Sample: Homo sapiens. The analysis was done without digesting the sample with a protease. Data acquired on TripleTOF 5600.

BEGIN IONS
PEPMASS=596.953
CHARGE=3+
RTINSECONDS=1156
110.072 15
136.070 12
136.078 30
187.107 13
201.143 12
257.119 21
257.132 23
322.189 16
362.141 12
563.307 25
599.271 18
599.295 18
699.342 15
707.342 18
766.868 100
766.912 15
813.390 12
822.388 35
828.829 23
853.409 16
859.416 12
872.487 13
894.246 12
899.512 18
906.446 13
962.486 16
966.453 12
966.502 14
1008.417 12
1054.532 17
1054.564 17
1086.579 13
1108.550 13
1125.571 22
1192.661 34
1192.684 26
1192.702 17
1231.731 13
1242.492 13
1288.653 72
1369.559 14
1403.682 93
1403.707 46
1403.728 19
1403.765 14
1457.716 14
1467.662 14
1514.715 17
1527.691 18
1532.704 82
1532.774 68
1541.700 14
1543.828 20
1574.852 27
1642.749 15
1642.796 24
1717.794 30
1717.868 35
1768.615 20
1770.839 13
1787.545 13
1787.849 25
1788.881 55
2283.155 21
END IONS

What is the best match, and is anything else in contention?
#1 AGQEDYAAIRDNYFR, firm, 99%

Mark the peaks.
136.078 [imm. Y], 257.119 [b3], 322.189 [y2], 563.307 [y9^2+], 599.295 [y4], 766.868 [y12^2+], 822.388 [y13-NH3^2+], 853.409 [y6-NH3], 859.416 [y14^2+], 966.502 [y7-NH3], 1054.532 [y8], 1108.550 [y9-NH3], 1125.571 [y9], 1288.653 [y10], 1403.682 [y11], 1467.662 [b13], 1514.715 [y12-H2O], 1532.704 [y12], 1642.749 [y13-H2O], 1717.794 [y14]

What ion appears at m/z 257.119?
m/z 257.119 is b3: the first 3 residues (AGQ), charge 1+.

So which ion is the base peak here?
The m/z 766.868 peak is y12^2+, meaning the last 12 residues (EDYAAIRDNYFR), charge 2+.